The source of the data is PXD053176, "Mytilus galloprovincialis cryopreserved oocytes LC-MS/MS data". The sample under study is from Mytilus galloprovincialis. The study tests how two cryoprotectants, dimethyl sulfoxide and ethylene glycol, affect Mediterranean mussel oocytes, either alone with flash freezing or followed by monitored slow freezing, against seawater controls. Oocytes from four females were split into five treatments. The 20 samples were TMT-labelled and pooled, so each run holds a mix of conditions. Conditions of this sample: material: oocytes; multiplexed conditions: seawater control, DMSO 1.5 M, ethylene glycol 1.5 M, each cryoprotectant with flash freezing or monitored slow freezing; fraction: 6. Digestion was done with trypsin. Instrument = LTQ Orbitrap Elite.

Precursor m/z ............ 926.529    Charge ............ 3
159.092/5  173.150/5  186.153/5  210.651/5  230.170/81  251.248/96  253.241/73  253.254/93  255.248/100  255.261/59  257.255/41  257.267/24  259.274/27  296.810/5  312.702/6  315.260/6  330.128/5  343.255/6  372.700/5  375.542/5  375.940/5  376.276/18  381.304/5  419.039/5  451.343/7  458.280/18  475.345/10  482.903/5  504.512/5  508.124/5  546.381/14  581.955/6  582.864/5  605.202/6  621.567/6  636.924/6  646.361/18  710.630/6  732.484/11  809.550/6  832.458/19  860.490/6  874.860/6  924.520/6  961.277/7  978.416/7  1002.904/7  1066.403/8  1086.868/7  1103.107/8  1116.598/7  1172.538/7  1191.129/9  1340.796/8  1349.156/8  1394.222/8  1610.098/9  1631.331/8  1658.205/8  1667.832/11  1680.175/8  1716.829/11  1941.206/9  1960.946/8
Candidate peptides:
* (tmt)-LDTSVSVGWNK(tmt)DDAVSVAVK(tmt) 90%
Mods: a TMT 6/10/11-plex tag on the N-terminus, a TMT 6/10/11-plex tag on K11 and a TMT 6/10/11-plex tag on K20
Elemental formula: C115[13C]12H208N27[15N]3O38
Monoisotopic mass: 2776.5579 Da
Matched intensity: 21%
Backbone bonds with an ion: 8 of 19
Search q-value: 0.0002
Protein match: Vitellogenin domain-containing protein (MGAL_10B068583, A0A8B6DJL7)
Residues: 1485-1504
Organism: Mytilus galloprovincialis
Observed mass: 2776.565 Da
Order not fixed by the main ion series: T3-S4, V5-S6, V7-V15, S16-V17
Annotation: 230.170 (whole tag), 832.458 (b6), 376.276 (y1), 646.361 (b4), 458.280 (b2), 546.381 (y3), 732.484 (y5), 475.345 (y2), 1116.598 (b17++), 343.255 (b1), 315.260 (a1), 159.092 (immonium W)